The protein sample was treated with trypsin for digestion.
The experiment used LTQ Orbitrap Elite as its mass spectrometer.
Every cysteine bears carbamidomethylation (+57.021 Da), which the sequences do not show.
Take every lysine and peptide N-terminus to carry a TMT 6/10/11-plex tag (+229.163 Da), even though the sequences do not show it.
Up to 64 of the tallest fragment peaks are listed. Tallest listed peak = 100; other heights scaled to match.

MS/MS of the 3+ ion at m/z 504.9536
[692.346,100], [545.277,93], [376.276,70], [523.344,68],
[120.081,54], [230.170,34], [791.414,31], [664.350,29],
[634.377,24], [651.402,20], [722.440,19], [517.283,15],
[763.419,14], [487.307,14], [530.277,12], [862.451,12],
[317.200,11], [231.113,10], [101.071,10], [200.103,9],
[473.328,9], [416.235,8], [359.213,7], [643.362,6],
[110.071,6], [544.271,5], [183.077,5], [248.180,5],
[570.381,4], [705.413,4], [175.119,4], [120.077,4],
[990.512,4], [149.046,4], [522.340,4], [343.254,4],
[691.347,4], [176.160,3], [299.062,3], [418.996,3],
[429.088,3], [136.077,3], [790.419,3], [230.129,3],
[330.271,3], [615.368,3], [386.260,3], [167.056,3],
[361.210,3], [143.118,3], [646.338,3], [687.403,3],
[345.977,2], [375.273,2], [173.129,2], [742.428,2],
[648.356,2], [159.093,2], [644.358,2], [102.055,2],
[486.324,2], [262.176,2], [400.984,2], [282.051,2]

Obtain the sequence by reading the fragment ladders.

The precursor at m/z 504.9536, charge 3+, has a neutral mass of 1511.839 Da.

Beginning at water plus a proton (19.018), read the y ions from the C-terminus:
y1 376.276: +357.258 = K(+229.16)
y2 523.344: +147.068 = F
y3 651.402: +128.058 = Q
y4 722.440: +71.038 = A
Between the last y ion and the whole peptide (MH+): 790.41 = a gap that this step does not resolve

b ions, from the N-terminus, starting at a proton (1.007):
b1 359.213: +358.206 = E with the terminal +229.16
b2 416.235: +57.022 = G
b3 545.277: +129.042 = E
b4 692.346: +147.069 = F
b5 791.414: +99.068 = V
b6 862.451: +71.037 = A
b7 990.512: +128.061 = Q
(MH+ - H2O) less the final b ion: 504.32 = a gap that fits F + K(+229.16) (order open)

For the matched peptide, EGEFVAQFK, the calculated mass is 1511.839 Da.

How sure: 99%
Annotated peaks:
- 101.071: Q immonium
- 102.055: E immonium
- 120.081: F immonium
- 200.103: internal AQ
- 230.170: intact tag
- 262.176: y2++
- 359.213: b1
- 376.276: y1
- 416.235: b2
- 517.283: a3
- 523.344: y2
- 545.277: b3
- 634.377: y3-NH3
- 651.402: y3
- 664.350: a4
- 692.346: b4
- 705.413: y4-NH3
- 722.440: y4
- 763.419: a5
- 791.414: b5
- 862.451: b6
- 990.512: b7